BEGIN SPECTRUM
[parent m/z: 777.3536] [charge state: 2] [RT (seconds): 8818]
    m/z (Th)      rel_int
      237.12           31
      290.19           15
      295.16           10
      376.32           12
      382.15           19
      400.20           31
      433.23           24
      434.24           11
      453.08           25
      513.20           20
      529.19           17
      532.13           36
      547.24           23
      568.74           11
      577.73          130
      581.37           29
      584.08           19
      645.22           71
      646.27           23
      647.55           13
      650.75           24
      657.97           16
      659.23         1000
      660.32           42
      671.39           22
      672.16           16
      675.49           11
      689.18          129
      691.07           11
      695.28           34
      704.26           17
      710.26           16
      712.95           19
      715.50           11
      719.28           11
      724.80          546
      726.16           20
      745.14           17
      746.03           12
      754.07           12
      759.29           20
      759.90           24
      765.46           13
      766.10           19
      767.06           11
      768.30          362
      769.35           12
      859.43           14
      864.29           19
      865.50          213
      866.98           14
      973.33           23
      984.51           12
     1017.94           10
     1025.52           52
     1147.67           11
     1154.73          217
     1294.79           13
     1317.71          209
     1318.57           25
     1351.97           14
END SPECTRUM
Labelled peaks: 237.12 (y2), 400.20 (y3), 581.37 (b3), 689.18 (y5), 695.28 (b4), 768.30 (precursor-18^2), 865.50 (b6), 973.33 (y8), 1025.52 (b7), 1154.73 (b8), 1317.71 (b9), 1318.57 (b9 13C)
Assignment: [TMT6plex]-GFFNGIC[Carbamidomethyl]EYMS, high, 99%
Mods: a TMT 6/10/11-plex tag on the N-terminus and carbamidomethylation on C7
Chemical formula: C67[13C]4H101N14[15N]O20S2
Monoisotopic mass: 1552.6893 Da
Intensity explained: 35%
Cleavages seen: 6 of 10
Precursor neutral mass: 1552.693 Da
Order taken from the database: G1-F3, G5-I6, M10-S11

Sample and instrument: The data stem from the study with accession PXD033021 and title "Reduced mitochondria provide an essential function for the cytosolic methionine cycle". The biological source of the sample is Paratrimastix pyriformis. Sample conditions: material: cells; tmt channels: differential centrifugation subcellular fractions (LOPIT). Cleaved with trypsin. Mass spectrometer Orbitrap Fusion, fragmentation CID. Fragment masses are of low resolution, good to about 0.5 m/z.